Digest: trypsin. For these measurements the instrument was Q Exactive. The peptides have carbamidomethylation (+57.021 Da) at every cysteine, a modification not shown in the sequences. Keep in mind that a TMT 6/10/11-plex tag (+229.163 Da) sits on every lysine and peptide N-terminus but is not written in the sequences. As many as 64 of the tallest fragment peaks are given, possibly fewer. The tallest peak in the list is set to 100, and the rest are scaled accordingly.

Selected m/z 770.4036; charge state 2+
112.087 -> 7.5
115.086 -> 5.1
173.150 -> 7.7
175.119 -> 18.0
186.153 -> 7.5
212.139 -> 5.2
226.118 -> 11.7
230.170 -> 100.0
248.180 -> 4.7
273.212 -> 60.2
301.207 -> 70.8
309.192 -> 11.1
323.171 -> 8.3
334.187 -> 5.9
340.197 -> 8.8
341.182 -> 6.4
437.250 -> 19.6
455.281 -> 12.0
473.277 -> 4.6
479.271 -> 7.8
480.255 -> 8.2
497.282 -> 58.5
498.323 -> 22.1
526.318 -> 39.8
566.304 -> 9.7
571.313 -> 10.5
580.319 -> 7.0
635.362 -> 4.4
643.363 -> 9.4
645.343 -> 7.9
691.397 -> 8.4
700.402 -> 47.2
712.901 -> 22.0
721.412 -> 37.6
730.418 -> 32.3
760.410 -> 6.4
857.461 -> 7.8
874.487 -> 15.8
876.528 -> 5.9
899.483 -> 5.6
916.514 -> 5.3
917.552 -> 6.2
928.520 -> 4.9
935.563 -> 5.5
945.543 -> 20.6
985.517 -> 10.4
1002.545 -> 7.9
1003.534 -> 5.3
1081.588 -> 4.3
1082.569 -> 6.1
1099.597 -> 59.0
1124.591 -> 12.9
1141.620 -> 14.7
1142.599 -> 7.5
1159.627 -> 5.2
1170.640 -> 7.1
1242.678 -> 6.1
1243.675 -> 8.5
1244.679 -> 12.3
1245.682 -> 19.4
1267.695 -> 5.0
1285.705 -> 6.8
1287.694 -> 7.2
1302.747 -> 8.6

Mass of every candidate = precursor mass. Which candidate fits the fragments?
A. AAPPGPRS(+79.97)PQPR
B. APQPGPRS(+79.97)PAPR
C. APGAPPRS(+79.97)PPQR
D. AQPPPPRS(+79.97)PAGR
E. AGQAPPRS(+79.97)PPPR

Answer: C
The b and y ion matches total 4 for A, 3 for B, 6 for C, 3 for D and 2 for E.

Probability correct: 99%
Fragment assignments: {"175.119": "y1", "497.282": "y4", "301.207": "b1", "455.281": "b3", "526.318": "b4", "876.528": "b7", "479.271": "y4-H2O", "480.255": "y4-NH3", "566.304": "y5-H3PO4", "916.514": "y8-H3PO4", "1141.620": "y11-H3PO4", "571.313": "y11-H3PO4²⁺", "945.543": "b8-H3PO4", "473.277": "b8-H3PO4²⁺", "273.212": "a1", "498.323": "a4", "721.412": "parent-H3PO4²⁺", "226.118": "int(PGA)", "323.171": "int(PPQ)", "112.087": "Imm-R-NH3", "230.170": "whole tag"}